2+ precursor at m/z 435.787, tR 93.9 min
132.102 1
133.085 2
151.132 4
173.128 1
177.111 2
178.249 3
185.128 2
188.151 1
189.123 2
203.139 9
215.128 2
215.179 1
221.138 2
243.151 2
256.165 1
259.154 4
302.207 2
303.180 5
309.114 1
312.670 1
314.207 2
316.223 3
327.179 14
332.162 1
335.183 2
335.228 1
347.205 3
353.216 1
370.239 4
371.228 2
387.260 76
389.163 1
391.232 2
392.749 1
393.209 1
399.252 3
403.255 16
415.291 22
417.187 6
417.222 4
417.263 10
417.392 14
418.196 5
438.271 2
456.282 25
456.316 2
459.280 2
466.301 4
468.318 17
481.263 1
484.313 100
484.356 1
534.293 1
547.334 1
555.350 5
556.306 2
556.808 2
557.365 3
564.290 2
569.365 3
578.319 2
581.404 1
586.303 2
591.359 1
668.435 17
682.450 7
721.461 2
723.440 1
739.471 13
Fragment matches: y1 +L (132.102) | y2 +A (203.139) | y3 +I (316.223) | y4 +A (387.260) | y6 +GI (557.365) | b3 +SLI (314.207) | b4 +G (371.228) | b5 +I (484.313) | b6 +A (555.350) | b7 +I (668.435) | b8 +A (739.471) | y2-H2O (185.128) | b4-H2O (353.216) | b5-H2O (466.301) | b8-H2O (721.461) | a2 (173.128) | a5 (456.316) | internal AIA (256.165)
Best candidate: SLIGIAIAL (95%)
Intensity explained: 53%; Protein: Y+L amino acid transporter 1 (SLC7A7, Q9UM01); Residues: 443-451

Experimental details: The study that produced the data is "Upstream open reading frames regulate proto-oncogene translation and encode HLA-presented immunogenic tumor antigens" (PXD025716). The analysed material came from Homo sapiens. Sample details: material: CD34-enriched hematopoietic progenitor cells from mobilized blood; clinical group: benign (no hematological malignancy); extract: HLA class I peptides (W6/32 immunoaffinity); method: nano-LC-MS/MS, Orbitrap Fusion Lumos, CID, positive. The experiment did not involve protease digestion of the sample. MS/MS fragmentation: CID.